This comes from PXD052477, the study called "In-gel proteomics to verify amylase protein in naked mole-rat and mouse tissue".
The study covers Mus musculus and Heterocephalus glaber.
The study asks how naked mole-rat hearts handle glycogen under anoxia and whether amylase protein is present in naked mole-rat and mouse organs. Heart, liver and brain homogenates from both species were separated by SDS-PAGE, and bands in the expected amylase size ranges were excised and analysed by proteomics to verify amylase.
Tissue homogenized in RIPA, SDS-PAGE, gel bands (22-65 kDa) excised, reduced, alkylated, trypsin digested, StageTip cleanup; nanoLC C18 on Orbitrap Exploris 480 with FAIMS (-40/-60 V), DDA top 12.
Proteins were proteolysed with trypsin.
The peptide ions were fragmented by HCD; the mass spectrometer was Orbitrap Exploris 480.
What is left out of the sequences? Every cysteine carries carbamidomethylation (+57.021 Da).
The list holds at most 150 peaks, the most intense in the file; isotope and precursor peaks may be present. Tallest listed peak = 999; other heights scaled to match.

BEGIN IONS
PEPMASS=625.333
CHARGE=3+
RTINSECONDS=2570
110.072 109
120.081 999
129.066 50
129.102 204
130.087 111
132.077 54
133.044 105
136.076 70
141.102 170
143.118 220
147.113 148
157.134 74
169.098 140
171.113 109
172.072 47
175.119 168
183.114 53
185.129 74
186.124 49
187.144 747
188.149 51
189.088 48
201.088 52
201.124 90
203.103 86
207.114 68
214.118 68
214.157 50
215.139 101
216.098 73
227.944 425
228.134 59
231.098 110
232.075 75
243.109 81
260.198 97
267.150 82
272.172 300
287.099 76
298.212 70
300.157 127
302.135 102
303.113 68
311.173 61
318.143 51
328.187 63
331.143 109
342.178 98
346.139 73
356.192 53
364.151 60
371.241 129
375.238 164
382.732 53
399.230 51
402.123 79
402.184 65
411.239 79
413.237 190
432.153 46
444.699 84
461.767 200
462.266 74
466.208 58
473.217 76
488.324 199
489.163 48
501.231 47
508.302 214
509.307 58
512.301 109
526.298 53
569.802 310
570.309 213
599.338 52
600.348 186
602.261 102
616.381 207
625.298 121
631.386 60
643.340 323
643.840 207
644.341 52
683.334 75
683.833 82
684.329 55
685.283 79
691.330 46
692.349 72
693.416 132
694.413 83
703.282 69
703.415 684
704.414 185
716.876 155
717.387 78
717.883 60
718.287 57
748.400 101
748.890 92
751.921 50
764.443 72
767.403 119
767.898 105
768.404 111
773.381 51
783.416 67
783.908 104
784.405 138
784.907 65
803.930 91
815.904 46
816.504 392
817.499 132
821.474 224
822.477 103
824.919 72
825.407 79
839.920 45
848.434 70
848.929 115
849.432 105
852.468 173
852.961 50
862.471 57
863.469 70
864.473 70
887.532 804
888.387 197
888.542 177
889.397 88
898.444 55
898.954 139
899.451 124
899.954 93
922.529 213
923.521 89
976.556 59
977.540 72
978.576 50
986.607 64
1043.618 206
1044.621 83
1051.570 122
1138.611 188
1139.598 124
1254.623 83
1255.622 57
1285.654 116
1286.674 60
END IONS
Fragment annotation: {"175.12": "y1 +R", "375.24": "y3 +SL", "488.32": "y4 +L", "616.38": "y5 +Q", "703.42": "y6 +S", "816.50": "y7 +L", "887.53": "y8 +A", "986.61": "y9 +V", "1043.62": "y10 +G", "171.11": "b2 +AV", "331.14": "b3 +C", "402.18": "b4 +A", "473.22": "b5 +A", "602.26": "b6 +E", "888.39": "b9 +TQG", "143.12": "a2", "228.13": "internal-GVA", "302.14": "internal-AET", "303.11": "internal-CAA", "356.19": "internal-QGVA", "432.15": "internal-CAAE", "133.04": "immonium C(cam)", "704.41": "y6 13C", "888.54": "y8 13C", "889.40": "b9 13C", "1044.62": "y10 13C"}
Match: AVCAAETQGVALSQLSLR 99%
PTMs: only the fixed ones | Elemental formula: C78H136N24O27S | Explained intensity: 25% | Bond coverage: 14 of 17 | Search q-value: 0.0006 | Protein: Argininosuccinate lyase (ASL, A0A0N8ESY0) | Protein positions: 394-411 | Precursor neutral mass: 1872.977 Da | Order not shown by the fragments: A1-V2, T7-Q8, S16-L17